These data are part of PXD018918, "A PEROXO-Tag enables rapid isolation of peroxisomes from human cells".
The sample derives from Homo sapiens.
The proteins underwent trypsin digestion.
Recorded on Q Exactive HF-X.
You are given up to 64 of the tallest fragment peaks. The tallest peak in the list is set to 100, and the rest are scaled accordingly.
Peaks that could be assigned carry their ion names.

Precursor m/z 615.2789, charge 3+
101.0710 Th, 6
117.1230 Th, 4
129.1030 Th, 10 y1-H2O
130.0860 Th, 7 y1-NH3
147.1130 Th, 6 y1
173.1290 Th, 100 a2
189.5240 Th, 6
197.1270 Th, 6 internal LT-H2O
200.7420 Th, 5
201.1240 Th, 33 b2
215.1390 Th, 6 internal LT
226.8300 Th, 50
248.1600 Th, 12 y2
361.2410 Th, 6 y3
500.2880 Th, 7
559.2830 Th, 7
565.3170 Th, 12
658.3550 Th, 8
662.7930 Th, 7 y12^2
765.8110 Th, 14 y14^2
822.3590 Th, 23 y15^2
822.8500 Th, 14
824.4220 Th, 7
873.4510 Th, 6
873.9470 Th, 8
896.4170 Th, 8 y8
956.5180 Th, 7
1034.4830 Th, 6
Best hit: TVIGC[Methylthio]SGFHGDC[Methylthio]LTLTK (highly likely, 90%)
Formula: C77H126N20O24S4 | Monoisotopic mass: 1842.8137 Da | Intensity explained: 61% | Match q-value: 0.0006 | Observed mass: 1842.815 Da